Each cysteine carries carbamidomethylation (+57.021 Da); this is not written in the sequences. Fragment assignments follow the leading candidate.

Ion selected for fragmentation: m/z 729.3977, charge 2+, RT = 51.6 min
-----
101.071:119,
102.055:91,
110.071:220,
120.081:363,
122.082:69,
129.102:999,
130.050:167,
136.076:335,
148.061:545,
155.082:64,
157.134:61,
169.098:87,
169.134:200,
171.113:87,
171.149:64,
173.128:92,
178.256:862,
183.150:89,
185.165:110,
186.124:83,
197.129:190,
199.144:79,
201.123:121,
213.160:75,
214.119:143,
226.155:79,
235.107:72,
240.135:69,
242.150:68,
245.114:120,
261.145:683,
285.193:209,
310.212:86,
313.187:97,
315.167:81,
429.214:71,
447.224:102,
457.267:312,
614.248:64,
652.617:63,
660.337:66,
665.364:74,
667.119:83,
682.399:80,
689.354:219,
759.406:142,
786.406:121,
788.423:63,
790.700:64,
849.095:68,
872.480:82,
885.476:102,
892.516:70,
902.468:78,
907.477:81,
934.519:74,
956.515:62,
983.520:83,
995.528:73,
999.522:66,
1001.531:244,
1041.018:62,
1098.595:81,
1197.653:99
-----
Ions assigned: 102.055 = Imm-E, 129.102 = a2, 130.050 = y1-18, 136.076 = Imm-Y, 148.061 = y1, 169.134 = int(VP-28), 185.165 = int(VL-28), 186.124 = a3, 197.129 = int(VP), 213.160 = int(VL), 214.119 = b3, 261.145 = y2, 285.193 = a4, 310.212 = int(PVL), 313.187 = b4, 447.224 = int(VPYS), 457.267 = y4, 660.337 = b7, 689.354 = int(PYSVLE), 759.406 = b8, 983.520 = b10-18, 1001.531 = b10, 1197.653 = b12
Interpretation: VGGVPYSVLEPVLE
How sure: 99%
Other possibilities: none found
PTMs: none
Elemental formula: C68H108N14O21
Calculated monoisotopic mass: 1456.7813 Da
Intensity explained: 54%
Observed mass: 1456.781 Da

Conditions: Species: Homo sapiens. The study examines how ACAD10 and ACAD11 metabolize 4-hydroxy fatty acids and how ACAD10 is internally cleaved during maturation. This dataset contains proteomic analysis of HA-tagged ACAD10 pulled down from HepG2 cells, used to map the internal cleavage site of ACAD10 by searching with trypsin or GluC (semi-specific) digestion settings. Sample details: material: cell lysate affinity pull-down; extract: anti-HA pull-down. The digest was prepared with Glu-C. Fragment spectra were generated by HCD and measured on Orbitrap Fusion Lumos.